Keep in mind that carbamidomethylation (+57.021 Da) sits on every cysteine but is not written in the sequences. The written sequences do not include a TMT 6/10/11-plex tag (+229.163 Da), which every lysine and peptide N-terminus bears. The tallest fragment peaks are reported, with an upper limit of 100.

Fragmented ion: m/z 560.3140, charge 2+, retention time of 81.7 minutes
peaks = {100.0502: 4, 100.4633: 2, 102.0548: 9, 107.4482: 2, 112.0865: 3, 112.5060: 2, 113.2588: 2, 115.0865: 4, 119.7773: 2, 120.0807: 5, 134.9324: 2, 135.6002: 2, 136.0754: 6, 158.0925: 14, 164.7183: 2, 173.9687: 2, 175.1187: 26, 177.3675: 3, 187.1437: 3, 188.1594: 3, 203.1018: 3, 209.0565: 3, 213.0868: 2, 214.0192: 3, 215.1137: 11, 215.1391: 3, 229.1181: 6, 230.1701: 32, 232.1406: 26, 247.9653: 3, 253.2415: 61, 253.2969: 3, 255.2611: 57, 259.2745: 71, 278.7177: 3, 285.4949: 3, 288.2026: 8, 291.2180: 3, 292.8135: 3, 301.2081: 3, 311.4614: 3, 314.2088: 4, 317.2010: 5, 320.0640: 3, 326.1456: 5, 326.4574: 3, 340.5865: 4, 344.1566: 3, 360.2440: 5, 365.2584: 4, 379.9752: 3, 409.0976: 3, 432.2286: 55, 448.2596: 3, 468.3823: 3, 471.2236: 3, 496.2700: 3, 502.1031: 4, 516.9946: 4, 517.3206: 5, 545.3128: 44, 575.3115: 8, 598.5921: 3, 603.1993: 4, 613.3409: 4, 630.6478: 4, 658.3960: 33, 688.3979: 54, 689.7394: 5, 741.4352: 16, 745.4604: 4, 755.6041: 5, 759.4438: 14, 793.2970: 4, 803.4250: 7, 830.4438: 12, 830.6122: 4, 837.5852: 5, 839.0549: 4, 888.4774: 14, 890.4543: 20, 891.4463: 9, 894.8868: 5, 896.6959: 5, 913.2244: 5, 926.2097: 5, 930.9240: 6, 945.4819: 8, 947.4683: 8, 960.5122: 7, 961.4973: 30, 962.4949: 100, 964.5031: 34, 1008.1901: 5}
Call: SDILTEGR (prob. 0.99)
Modified residues: only the fixed ones; Chemical formula: C44[13C]4H83N12[15N]O17; Calculated mass: 1118.6134 Da; Precursor mass error: +0.0 ppm; Bonds covered: 7 of 7; Source protein: VWFA domain-containing protein (MGAL_10B041648, A0A8B6HQZ2); Order not fixed by the main ion series: none
What each peak is: 175.12 -> y1; 232.14 -> y2; 575.31 -> y5; 688.40 -> y6; 803.43 -> y7; 317.20 -> b1; 432.23 -> b2; 545.31 -> b3; 658.40 -> b4; 759.44 -> b5; 158.09 -> y1-NH3; 215.11 -> y2-NH3; 344.16 -> y3-NH3; 741.44 -> b5-H2O; 517.32 -> a3; 102.05 -> immonium E; 112.09 -> immonium R-NH3; 230.17 -> intact tag

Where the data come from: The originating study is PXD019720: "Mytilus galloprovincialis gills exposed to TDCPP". The sample analysed here came from Mytilus galloprovincialis. The sample: run type: fraction series; material: gills; mixed conditions: control, solvent control (acetone) and TDCPP 10 µg/L at 7 and 28 days; extract: high pH reversed-phase peptide fraction; fraction: fraction 2. Protease: trypsin. Measurements were performed with LTQ Orbitrap Elite as the instrument.